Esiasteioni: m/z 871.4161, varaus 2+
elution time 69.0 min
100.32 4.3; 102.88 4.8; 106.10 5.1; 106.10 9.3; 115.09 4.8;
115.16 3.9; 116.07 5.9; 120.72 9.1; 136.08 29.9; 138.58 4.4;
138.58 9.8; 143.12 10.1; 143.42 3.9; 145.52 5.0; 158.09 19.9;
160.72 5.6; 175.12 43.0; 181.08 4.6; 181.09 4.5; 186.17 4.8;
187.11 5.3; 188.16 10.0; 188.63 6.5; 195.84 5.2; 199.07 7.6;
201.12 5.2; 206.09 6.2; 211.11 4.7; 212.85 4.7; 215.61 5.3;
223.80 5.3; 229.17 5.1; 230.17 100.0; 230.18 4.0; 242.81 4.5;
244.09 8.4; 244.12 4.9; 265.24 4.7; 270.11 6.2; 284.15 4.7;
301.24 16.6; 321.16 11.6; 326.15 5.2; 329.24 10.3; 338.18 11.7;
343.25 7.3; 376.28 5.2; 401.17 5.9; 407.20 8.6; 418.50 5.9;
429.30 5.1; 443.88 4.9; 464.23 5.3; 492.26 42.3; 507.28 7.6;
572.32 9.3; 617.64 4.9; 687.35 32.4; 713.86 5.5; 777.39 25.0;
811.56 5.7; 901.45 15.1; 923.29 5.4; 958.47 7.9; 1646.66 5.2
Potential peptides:
  [+229.1629]-VGADDVDGIDM[+15.9949]AYR (0.99)
Mods: a TMT 6/10/11-plex tag on the N-terminus and oxidation on M11; Monoisotopic mass: 1740.8192 Da; Precursor error: -0.9 ppm; Cleavages seen: 7 of 13; Measured neutral mass: 1740.818 Da; Order taken from the database: G2-D4, V6-D7, I9-A12
Marked peaks: y1 = 175.12, y2 = 338.18, b1 = 329.24, b4 = 572.32, b5 = 687.35, b7 = 901.45, b8 = 958.47, y1-NH3 = 158.09, y2-NH3 = 321.16, y4-CH4SO = 492.26, y7-CH4SO = 777.39, a1 = 301.24, a3 = 429.30, int GAD = 244.09, int ADDV = 401.17, imm(Y) = 136.08, whole tag = 230.17

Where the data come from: The sample derives from Drosophila melanogaster. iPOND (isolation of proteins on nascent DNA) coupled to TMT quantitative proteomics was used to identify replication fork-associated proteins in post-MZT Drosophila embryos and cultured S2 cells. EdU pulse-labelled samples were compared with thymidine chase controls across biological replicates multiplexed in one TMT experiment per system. The protein sample was treated with trypsin for digestion. Precursors were fragmented using HCD.